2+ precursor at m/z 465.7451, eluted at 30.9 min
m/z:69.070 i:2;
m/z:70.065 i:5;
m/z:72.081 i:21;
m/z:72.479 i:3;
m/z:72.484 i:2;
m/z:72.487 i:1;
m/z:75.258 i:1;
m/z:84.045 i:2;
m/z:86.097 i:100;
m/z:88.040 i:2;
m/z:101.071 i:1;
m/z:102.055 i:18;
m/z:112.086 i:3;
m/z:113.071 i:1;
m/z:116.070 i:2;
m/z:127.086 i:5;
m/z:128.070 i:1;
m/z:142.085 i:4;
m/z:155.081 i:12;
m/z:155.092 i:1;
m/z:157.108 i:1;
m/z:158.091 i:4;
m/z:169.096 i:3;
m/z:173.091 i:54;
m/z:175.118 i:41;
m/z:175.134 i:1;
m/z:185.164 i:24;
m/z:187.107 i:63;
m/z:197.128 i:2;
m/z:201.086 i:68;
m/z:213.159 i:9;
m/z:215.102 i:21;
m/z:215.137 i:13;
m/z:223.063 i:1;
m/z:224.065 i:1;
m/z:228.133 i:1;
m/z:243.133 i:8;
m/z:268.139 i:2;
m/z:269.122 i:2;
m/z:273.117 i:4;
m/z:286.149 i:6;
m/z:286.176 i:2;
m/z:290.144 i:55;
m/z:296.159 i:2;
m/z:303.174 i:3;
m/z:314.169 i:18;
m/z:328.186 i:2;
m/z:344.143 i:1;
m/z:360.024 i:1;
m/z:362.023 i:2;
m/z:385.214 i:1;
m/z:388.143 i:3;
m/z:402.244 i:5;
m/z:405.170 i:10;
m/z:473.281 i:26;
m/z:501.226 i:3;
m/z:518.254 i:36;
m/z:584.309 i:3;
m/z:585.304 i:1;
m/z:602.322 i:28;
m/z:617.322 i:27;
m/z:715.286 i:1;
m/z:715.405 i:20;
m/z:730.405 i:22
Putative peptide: AELVIDDR
How sure: confident
Formula: C39H67N11O15; Protein: GMP synthase [glutamine-hydrolyzing] (guaA, A0A0K2GB03); Protein positions: 109-116; Precursor neutral mass: 929.476 Da
Peak labels: immonium V = 72.081, immonium E-H2O = 84.045, immonium L/I = 86.097, immonium D = 88.040, immonium E = 102.055, immonium R-NH3 = 112.086, y1-H2O = 157.108, y1-NH3 = 158.091, a2 = 173.091, y1 = 175.118, int(LV-CO) = 185.164, b2 = 201.086, int(LV) = 213.159, int(EL-CO) = 215.137, int(EL) = 243.133, y2-NH3 = 273.117, a3 = 286.176, y2 = 290.144, b3-H2O = 296.159, b3 = 314.169, int(VID) = 328.186, int(IDD) = 344.143, y3-NH3 = 388.143, y3 = 405.170, y4-NH3 = 501.226, y4 = 518.254, y5 = 617.322, y6 = 730.405

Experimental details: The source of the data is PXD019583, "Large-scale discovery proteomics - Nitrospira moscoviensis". The biological material was derived from Nitrospira moscoviensis. Sample details: run type: fraction series; strain: M-1; genome: NZ_CP011801.1; material: cells; medium: NOB mineral salts medium with nitrite; setting: membrane bioreactor, steady state; extract: soluble protein fraction, high pH reversed-phase fractionated; fraction: high pH fraction 1. Proteolytic enzyme: trypsin. MS used: Q Exactive.